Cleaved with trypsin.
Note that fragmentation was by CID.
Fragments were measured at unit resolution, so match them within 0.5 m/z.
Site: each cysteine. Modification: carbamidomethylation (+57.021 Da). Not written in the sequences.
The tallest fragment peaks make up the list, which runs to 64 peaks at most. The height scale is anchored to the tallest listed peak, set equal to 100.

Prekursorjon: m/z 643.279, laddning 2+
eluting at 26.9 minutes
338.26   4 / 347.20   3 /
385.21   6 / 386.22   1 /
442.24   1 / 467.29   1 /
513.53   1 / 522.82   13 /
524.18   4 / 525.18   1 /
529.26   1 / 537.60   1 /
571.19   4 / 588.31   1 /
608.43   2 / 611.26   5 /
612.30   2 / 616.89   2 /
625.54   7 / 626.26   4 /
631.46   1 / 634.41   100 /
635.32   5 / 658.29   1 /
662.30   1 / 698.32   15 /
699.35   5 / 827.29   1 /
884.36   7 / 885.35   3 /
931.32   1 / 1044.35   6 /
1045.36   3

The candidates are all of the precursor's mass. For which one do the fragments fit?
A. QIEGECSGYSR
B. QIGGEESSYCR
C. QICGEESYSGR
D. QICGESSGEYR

Which one? D, QICGESSGEYR.

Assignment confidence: 0.99
Ion assignments:
ion	m/z
y2 +YR	338.26
y4 +GE	524.18
y5 +S	611.26
y6 +S	698.32
y8 +GE	884.36
y9 +C	1044.35
y9++	522.82
b3-NH3	385.21
b5-NH3	571.19
precursor-H2O++	634.41
b3-NH3 iso1	386.22
y4 iso1	525.18
y5 iso1	612.30
y6 iso1	699.35
y8 iso1	885.35
y9 iso1	1045.36